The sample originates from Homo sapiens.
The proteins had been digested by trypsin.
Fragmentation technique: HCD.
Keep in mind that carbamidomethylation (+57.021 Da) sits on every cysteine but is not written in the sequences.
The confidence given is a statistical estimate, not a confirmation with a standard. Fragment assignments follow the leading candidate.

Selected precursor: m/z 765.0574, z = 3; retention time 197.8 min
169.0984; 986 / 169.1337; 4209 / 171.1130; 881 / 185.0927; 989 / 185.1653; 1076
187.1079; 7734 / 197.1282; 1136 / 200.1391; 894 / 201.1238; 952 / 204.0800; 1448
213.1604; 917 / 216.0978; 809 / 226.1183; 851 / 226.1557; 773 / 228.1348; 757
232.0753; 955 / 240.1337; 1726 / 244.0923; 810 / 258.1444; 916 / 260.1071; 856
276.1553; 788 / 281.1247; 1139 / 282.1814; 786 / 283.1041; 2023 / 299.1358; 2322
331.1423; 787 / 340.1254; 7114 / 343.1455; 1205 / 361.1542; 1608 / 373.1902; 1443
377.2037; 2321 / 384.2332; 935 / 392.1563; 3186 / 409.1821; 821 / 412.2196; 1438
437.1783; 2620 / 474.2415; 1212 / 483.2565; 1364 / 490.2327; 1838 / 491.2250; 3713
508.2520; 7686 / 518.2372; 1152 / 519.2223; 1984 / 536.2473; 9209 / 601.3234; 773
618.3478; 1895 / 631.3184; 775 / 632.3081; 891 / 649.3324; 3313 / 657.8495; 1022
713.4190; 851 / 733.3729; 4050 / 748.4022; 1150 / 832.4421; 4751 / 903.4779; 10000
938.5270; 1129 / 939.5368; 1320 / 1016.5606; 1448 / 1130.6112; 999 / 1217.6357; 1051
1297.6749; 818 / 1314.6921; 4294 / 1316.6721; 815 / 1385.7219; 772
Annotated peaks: 903.4779 [y8], 536.2473 [b6], 508.2520 [a6], 340.1254 [b4], 832.4421 [y7], 1314.6921 [y12], 169.1337 [internal-PV-CO], 733.3729 [y6], 649.3324 [b7], 437.1783 [b5], 299.1358 [internal-PSN], 377.2037 [y3], 283.1041 [b3], 519.2223 [b6-NH3], 618.3478 [y5], 204.0800 [internal-CA-CO], 1016.5606 [y9], 373.1902 [internal-LVC], 412.2196 [internal-PSNI], 483.2565 [internal-PSNIA], 518.2372 [b6-H2O], 748.4022 [b8], 281.1247 [internal-PSN-H2O], 197.1282 [internal-PV], 185.1653 [internal-VL-CO], 1217.6357 [y11], 657.8495 [y12 2+], 1130.6112 [y10], 185.0927 [internal-PS], 169.0984 [internal-AP], 232.0753 [internal-CA], 213.1604 [internal-VL], 258.1444 [y2-H2O], 200.1391 [internal-NI-CO], 632.3081 [b7-NH3], 171.1130 [internal-AV], 260.1071 [internal-VC], 409.1821 [a5], 1297.6749 [y12-NH3], 244.0923 [internal-DQ], 216.0978 [internal-DQ-CO], 276.1553 [y2], 331.1423 [internal-VCA], 631.3184 [b7-H2O], 601.3234 [y5-NH3], 1385.7219 [y13], 228.1348 [internal-NI]
Best hit: [-17.0265]-QGNGPVLVCAPSNIAVDQLTEK [secure]
PTMs: cyclisation to pyroglutamate on the N-terminus; Formula: C98H161N27O34S; Theoretical neutral mass: 2292.1420 Da; Precursor error: +3.6 ppm; Explained intensity: 77%; Backbone bonds with an ion: 17 of 21; From protein: Regulator of nonsense transcripts 1 (UPF1, Q92900); Location: 523-544; Taxon: Homo sapiens